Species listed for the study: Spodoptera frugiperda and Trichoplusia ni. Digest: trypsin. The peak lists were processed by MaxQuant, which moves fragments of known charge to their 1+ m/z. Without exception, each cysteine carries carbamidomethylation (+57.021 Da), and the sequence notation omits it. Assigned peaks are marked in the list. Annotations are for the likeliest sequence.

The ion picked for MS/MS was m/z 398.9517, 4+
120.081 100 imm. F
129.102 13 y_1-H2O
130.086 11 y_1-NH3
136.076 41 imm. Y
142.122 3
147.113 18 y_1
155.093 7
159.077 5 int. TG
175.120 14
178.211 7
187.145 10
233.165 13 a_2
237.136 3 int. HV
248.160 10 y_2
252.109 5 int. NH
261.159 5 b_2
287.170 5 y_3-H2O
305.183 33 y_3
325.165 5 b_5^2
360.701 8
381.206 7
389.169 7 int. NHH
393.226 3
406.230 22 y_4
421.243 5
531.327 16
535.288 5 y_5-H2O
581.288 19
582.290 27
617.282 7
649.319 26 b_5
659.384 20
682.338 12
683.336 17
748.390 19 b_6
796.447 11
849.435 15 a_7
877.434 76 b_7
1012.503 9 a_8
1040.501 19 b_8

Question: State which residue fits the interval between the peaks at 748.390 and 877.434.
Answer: That is a gap of 129.044, so it matches glutamate (E) (residue mass 129.043).

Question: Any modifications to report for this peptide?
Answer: The answer is no.

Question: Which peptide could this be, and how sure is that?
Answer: FLNHHVEYFTGTK
Estimated confidence: 0.99

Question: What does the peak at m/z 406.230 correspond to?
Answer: The peak at m/z 406.230 comes from y_4, that is, the last 4 residues (TGTK), charge 1+.

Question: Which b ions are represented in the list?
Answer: b2, b5, b6, b7 and b8.

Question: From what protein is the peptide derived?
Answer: Translocation protein SEC62 (LOC118269273, A0A9R0E3X8, Spodoptera frugiperda), residues 45 to 57; it is shared, with other genes numbering 2.

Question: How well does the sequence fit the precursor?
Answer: Calculated m/z: 398.9519; error: -0.4 ppm.